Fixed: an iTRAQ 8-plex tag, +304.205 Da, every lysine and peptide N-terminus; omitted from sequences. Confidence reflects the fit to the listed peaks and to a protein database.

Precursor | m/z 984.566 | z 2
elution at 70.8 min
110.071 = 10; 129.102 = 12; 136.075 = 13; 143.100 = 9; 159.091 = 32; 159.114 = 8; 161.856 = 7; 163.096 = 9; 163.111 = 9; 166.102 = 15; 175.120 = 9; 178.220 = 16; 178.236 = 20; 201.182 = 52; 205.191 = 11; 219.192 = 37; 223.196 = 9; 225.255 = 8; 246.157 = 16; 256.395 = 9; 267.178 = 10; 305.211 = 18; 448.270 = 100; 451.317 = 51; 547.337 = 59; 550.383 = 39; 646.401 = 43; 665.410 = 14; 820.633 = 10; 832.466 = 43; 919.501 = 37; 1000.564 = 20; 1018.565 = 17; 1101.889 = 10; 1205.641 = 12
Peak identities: 451.317 (y1), 550.383 (y2), 665.410 (y3), 448.270 (b1), 547.337 (b2), 646.401 (b3), 832.466 (b5), 919.501 (b6), 1018.565 (b7), 1000.564 (b7-H2O), 159.091 (imm W), 305.211 (cleaved tag)
Peptide: E[+14.0157]VVADSVWVDVK
How sure: 90%
Modifications: methylation on E1 | Matched intensity: 60% | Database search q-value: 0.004 | Source protein: Complement C3 (C3, Q2UVX4) | Residues: 543-554

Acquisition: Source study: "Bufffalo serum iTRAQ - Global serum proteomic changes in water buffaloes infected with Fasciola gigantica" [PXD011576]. The sample is from Bos taurus. The sample: material: serum; extract: abundant protein depletion (ProteoMiner), tryptic peptides. Digestion: trypsin. Instrument: LTQ Orbitrap, HCD.